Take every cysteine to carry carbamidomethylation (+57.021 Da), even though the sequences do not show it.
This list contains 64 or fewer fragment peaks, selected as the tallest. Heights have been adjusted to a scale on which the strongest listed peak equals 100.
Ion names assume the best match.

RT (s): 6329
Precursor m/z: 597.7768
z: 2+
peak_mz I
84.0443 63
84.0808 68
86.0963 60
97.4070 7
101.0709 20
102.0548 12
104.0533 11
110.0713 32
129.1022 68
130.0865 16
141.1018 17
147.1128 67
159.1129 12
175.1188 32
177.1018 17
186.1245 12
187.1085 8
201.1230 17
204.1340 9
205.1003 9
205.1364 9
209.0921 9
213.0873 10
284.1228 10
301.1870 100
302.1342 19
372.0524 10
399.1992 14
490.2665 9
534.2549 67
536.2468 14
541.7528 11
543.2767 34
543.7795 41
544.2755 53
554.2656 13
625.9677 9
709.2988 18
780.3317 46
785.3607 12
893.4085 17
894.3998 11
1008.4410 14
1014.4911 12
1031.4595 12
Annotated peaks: 147.1128 [y1], 399.1992 [y3], 709.2988 [y5], 780.3317 [y6], 893.4085 [y7], 1008.4410 [y8], 187.1085 [b2], 302.1342 [b3], 129.1022 [y1-H2O], 130.0865 [y1-NH3], 284.1228 [b3-H2O], 159.1129 [a2], 84.0808 [imm(K-NH3)], 86.0963 [imm(L/I)], 104.0533 [imm(M)], 110.0713 [imm(H)]
ID: VSDLAYM(+15.99)HDK (prob. 99%)
Precursor error: +0.3 ppm; Matched intensity: 42%; Backbone bonds with an ion: 6 of 9; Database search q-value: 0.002; Residues whose order the peaks leave open: V1-S2, Y6-M7, H8-D9

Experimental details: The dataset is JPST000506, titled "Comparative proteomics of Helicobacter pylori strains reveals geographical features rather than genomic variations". Experimental condition: organism: Helicobacter pylori. The proteins underwent trypsin digestion.